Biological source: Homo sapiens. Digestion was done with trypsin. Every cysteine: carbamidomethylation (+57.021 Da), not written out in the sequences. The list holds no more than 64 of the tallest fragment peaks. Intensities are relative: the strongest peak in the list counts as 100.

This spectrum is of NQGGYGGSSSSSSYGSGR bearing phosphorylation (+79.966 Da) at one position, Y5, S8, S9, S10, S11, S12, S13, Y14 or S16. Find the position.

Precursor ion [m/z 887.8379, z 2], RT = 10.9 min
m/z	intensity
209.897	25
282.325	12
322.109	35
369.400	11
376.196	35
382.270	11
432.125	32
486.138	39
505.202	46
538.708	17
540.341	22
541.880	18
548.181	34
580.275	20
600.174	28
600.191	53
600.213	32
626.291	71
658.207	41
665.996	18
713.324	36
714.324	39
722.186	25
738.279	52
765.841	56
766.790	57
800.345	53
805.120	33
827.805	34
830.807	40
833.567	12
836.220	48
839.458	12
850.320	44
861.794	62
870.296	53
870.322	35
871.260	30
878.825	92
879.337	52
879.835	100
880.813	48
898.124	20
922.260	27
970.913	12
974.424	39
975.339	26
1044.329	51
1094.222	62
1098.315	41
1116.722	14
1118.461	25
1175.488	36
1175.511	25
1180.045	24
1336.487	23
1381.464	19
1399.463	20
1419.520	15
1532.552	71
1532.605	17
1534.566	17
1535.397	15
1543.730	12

Answer: Y5 (NQGGY(ph)GGSSSSSSYGSGR). Compatible with b5 at 600.174, y12 at 1118.461 and y13 at 1175.488: Y5. Not compatible: S8. Fits Y5, not S9: b5 at 600.174, y10 at 974.424 and y13 at 1175.488. A fit to b5 at 600.174, y10 at 974.424 and y13 at 1175.488 is obtained with Y5 and not with S10.

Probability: 0.99
Assignments: 376.196 y4, 626.291 y6, 713.324 y7, 800.345 y8, 974.424 y10, 1118.461 y12, 1175.488 y13, 738.279 y15++, 1532.552 y16, 766.790 y16++, 830.807 y17++, 600.174 b5, 975.339 b10, 1399.463 b14, 871.260 b9-NH3, 1044.329 b11-H2O, 1381.464 b14-H2O, 878.825 precursor-H2O++, 879.337 precursor-NH3++, 486.138 int(QGGY(ph)), 879.835 precursor-NH3++ M+1